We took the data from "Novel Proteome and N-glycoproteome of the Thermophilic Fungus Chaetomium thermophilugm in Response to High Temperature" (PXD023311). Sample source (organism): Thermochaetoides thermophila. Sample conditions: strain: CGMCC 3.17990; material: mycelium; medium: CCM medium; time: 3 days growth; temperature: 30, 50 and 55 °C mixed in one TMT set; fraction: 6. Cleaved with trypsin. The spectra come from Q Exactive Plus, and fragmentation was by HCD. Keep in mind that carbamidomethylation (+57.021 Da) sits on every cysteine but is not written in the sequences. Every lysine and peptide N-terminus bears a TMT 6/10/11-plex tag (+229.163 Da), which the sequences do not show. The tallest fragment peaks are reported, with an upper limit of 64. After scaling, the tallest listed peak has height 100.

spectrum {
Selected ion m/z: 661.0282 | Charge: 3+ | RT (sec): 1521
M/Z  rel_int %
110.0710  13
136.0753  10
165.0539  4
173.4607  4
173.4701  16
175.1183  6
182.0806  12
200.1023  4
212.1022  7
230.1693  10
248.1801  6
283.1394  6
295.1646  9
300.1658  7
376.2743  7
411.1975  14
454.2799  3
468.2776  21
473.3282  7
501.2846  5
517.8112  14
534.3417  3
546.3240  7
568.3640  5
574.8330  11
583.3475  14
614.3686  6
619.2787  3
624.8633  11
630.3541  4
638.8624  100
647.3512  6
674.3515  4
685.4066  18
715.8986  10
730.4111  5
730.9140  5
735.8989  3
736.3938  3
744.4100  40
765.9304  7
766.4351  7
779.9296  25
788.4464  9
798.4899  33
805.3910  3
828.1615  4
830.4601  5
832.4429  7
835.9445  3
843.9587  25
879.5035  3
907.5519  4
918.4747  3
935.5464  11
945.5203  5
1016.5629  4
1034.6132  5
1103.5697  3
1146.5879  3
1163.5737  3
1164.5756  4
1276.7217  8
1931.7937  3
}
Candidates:
- AEAIALHVGGQPGGAQLY [99%]
Modified residues: only the fixed ones
Calculated mass: 1980.0632 Da
Precursor error: -0.2 ppm
Matched intensity: 69%
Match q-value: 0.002
Organism: Chaetomium thermophilum
Observed mass: 1980.063 Da
Termini: one end was not made by the enzyme
Peaks accounted for:
| m/z | ion |
|---|---|
| 110.0710 | immonium H |
| 136.0753 | immonium Y |
| 182.0806 | y1 |
| 200.1023 | internal AQ |
| 212.1022 | internal PGG |
| 230.1693 | cleaved tag |
| 283.1394 | internal GQP |
| 295.1646 | y2 |
| 411.1975 | internal PGGAQ |
| 468.2776 | b7(2+) |
| 501.2846 | b3 |
| 517.8112 | b8(2+) |
| 546.3240 | b9(2+) |
| 574.8330 | b10(2+) |
| 614.3686 | b4 |
| 630.3541 | b11-NH3(2+) |
| 638.8624 | b11(2+) |
| 685.4066 | b5 |
| 715.8986 | b13(2+) |
| 735.8989 | b14-NH3(2+) |
| 736.3938 | b14-NH3(2+) 13C |
| 744.4100 | b14(2+) |
| 779.9296 | b15(2+) |
| 798.4899 | b6 |
| 843.9587 | b16(2+) |
| 907.5519 | a7 |
| 935.5464 | b7 |
| 1034.6132 | b8 |
| 1276.7217 | b11 |